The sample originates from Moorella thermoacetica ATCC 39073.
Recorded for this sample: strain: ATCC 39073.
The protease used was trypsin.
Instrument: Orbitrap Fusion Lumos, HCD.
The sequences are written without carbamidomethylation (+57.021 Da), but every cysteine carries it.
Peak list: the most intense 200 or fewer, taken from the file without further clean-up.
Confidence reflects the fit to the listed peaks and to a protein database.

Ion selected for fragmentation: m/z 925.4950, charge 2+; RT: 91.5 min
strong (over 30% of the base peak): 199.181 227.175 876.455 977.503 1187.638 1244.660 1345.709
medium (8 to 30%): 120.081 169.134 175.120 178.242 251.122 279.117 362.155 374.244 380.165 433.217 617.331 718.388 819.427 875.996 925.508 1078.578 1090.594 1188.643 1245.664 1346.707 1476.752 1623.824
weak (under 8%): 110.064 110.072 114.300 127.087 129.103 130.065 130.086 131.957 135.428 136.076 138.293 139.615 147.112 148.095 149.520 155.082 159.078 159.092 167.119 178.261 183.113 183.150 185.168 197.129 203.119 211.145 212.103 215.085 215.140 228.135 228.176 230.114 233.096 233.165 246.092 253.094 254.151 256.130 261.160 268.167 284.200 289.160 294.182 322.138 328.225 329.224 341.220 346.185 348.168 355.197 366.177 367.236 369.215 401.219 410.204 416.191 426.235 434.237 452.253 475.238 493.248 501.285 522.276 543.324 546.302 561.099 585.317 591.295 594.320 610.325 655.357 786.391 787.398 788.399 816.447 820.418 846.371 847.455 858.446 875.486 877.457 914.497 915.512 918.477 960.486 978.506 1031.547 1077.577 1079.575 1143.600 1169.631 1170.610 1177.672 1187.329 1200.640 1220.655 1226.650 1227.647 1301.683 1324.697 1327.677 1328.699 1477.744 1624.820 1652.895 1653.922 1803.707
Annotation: 120.081 (Imm-F), 127.087 (int(GP-28)), 155.082 (int(GP)), 159.078 (int(TG)), 175.120 (y1), 183.150 (int(PL-28)), 197.129 (int(LT-18)), 199.181 (a2), 211.145 (int(PL)), 215.085 (int(MT-18)), 215.140 (int(LT)), 227.175 (b2), 233.096 (int(MT)), 233.165 (int(IF-28)), 251.122 (int(FM-28)), 256.130 (int(TGP)), 261.160 (int(IF)), 268.167 (int(GPL)), 279.117 (int(FM)), 289.160 (y2), 346.185 (y3), 362.155 (int(FMT-18)), 369.215 (int(TGPL)), 374.244 (b3), 380.165 (int(FMT)), 416.191 (y4-17), 433.217 (y4), 493.248 (int(IFMT)), 546.302 (y5), 585.317 (y12-18(2+)), 594.320 (y12(2+)), 617.331 (y6), 718.388 (y7), 819.427 (y8), 858.446 (y9-18), 876.455 (y9), 877.457 (y9 iso1), 960.486 (y10-17), 977.503 (y10), 978.506 (y10 iso1), 1031.547 (b10), 1090.594 (y11), 1169.631 (y12-18), 1170.610 (y12-17), 1187.638 (y12), 1188.643 (y12 iso1), 1226.650 (y13-18), 1227.647 (y13-17), 1244.660 (y13), 1245.664 (y13 iso1), 1328.699 (y14-17), 1345.709 (y14), 1346.707 (y14 iso1), 1476.752 (y15), 1477.744 (y15 iso1), 1623.824 (y16), 1624.820 (y16 iso1)
Match: LIFMTGPLTGTTAISGNR
ID confidence: very strong, 99%
Mods: none
Elemental formula: C81H136N22O25S
Theoretical neutral mass: 1848.9768 Da
Precursor error: -0.7 ppm
Intensity explained: 73%
Bond coverage: 16 of 17
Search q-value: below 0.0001